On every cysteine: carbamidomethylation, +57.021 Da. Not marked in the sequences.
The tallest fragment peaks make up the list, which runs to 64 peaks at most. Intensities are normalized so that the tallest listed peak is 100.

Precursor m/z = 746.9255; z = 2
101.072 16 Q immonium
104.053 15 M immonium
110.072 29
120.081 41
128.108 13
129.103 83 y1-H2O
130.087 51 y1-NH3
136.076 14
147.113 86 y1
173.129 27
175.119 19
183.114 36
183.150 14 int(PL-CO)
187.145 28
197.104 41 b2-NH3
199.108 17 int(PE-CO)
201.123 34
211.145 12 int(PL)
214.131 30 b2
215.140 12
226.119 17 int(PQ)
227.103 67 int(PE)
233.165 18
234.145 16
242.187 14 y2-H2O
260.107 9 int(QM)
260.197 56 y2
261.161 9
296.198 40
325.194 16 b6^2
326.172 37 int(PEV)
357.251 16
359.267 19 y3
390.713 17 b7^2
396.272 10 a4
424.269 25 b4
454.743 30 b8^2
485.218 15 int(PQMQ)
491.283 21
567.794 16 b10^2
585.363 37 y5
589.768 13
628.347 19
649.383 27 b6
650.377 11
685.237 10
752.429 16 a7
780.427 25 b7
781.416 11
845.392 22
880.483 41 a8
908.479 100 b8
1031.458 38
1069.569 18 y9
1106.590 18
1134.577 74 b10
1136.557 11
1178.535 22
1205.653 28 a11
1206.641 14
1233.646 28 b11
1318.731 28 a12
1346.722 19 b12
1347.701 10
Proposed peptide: GRPLPQMQPEVLK (highly likely, 90%)
Modified residues: none
Formula: C66H113N19O18S
Monoisotopic mass: 1491.8232 Da
Cleavages seen: 8 of 12
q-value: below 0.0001
From protein: Alpha-aminoadipate reductase (lys-3, Q1K933)
Order taken from the database: G1-R2, P3-L4, P5-Q6, P9-E10

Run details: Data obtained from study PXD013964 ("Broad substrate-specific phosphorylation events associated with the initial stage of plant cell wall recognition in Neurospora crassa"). The origin of the sample is Neurospora crassa. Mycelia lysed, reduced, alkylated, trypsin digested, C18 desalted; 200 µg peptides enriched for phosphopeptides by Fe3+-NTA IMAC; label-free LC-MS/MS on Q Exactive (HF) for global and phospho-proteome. Recorded for this sample: strain: FGSC 2489; genotype: wild type; medium: Vogel's salts, pre-grown on 2% sucrose; treatment: cellobiose; dose: 0.5%; time: 2 minute. The proteins had been digested by trypsin.